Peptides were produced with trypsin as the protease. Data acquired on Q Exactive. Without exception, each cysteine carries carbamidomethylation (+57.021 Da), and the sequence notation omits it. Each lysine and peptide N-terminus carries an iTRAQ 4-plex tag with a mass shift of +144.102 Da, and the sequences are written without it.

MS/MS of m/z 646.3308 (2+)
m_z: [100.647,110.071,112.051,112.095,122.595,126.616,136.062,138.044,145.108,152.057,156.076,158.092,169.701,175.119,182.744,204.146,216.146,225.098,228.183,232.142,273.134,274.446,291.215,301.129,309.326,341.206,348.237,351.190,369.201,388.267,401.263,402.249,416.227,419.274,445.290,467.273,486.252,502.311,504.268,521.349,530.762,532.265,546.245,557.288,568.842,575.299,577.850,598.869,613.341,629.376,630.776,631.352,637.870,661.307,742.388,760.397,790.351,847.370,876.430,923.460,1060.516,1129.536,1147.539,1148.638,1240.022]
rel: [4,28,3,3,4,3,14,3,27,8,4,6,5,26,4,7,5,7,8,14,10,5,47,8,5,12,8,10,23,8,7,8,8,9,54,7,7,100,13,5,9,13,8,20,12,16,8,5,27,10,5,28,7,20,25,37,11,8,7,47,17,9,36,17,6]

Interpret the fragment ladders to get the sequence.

The uncharged mass of the precursor at m/z 646.3308 (2+) is 1290.647 Da.

With water plus a proton (19.018) as the starting point, the y ladder from the C-terminus reads:
y1 291.215: +272.197 = K(+144.10)
y2 348.237: +57.022 = G
y3 445.290: +97.053 = P
y4 502.311: +57.021 = G
y5 631.352: +129.041 = E
y6 760.397: +129.045 = E
y7 923.460: +163.063 = Y
y8 1060.516: +137.056 = H
The gap from the last y ion to the whole peptide (MH+) is 231.14, which corresponds to S with the terminal +144.10

b ions, from the N-terminus, starting at a proton (1.007):
b1 232.142: +231.135 = S with the terminal +144.10
b2 369.201: +137.059 = H
b3 532.265: +163.064 = Y
b4 661.307: +129.042 = E
b5 790.351: +129.044 = E
b6 847.370: +57.019 = G
From the final b ion to the whole peptide (MH+ minus water): 426.27 = a gap, not read here

The matching sequence is SHYEEGPGK, which has a calculated mass of 1290.645 Da.

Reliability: secure
Marked peaks: y1 291.22 | y2 348.24 | y3 445.29 | y4 502.31 | y5 631.35 | y6 760.40 | y7 923.46 | y8 1060.52 | y8++ 530.76 | b1 232.14 | b2 369.20 | b3 532.27 | b4 661.31 | b5 790.35 | b6 847.37 | y5-H2O 613.34 | y6-H2O 742.39 | b2-H2O 351.19 | a1 204.15 | a2 341.21 | a3 504.27 | internal HY-CO 273.13 | internal HY 301.13 | immonium H 110.07 | intact tag 145.11